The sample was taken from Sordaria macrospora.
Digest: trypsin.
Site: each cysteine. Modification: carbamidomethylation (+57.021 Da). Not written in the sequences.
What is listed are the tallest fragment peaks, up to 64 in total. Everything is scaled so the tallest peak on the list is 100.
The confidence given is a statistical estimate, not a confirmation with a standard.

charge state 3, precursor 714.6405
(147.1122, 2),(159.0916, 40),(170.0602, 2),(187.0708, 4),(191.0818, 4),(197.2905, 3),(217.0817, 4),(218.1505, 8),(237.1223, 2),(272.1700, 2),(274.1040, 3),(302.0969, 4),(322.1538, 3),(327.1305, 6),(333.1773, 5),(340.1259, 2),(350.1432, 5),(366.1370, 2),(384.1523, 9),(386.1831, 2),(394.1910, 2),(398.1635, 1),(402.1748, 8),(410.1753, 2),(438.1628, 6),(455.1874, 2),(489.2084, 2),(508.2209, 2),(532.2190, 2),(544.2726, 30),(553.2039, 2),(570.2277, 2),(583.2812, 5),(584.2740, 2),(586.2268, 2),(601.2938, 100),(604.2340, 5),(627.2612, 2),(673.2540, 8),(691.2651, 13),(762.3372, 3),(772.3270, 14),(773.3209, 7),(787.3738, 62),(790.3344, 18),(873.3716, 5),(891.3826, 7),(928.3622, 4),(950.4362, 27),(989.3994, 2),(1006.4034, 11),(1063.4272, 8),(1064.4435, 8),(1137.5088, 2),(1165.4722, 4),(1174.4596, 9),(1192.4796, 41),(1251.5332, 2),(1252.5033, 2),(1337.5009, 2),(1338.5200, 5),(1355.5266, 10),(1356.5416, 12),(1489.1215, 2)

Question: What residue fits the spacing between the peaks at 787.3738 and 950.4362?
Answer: The gap amounts to 163.0624; the matching residue is tyrosine (Y) at residue mass 163.0633.

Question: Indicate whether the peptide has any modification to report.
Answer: No modification to report.

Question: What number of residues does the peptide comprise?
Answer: Number of residues: 19.

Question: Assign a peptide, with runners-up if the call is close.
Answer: TYHSDSVTDGEYWGPNDAK
Confidence: 99%
Also possible: -

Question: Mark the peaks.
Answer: 147.1122 -> y1, 159.0916 -> Imm-W, 187.0708 -> int GE, 217.0817 -> int TD, 218.1505 -> y2, 237.1223 -> a2, 274.1040 -> int TDG, 302.0969 -> int DGE, 327.1305 -> int PND, 333.1773 -> y3, 340.1259 -> int HSD, 384.1523 -> int GPND, 394.1910 -> y7^2, 398.1635 -> int PNDA, 402.1748 -> b3, 489.2084 -> b4, 532.2190 -> b10^2, 544.2726 -> y5, 583.2812 -> y6-18, 584.2740 -> y6-17, 586.2268 -> b5-18, 601.2938 -> y6, 604.2340 -> b5, 673.2540 -> b6-18, 691.2651 -> b6, 762.3372 -> a7, 772.3270 -> b7-18, 787.3738 -> y7, 790.3344 -> b7, 873.3716 -> b8-18, 891.3826 -> b8, 950.4362 -> y8, 989.3994 -> b18-18^2, 1006.4034 -> b9, 1063.4272 -> b10, 1174.4596 -> b11-18, 1192.4796 -> b11, 1251.5332 -> y11, 1355.5266 -> b12, 1356.5416 -> b12 M+1

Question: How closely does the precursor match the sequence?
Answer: The computed m/z is 714.6397; the error is therefore +1.1 ppm.

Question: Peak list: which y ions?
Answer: y1, y2, y3, y5, y6, y7, y8 and y11.

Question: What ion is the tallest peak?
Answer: m/z 601.2938 = y6; the last 6 residues (GPNDAK), charge 1+.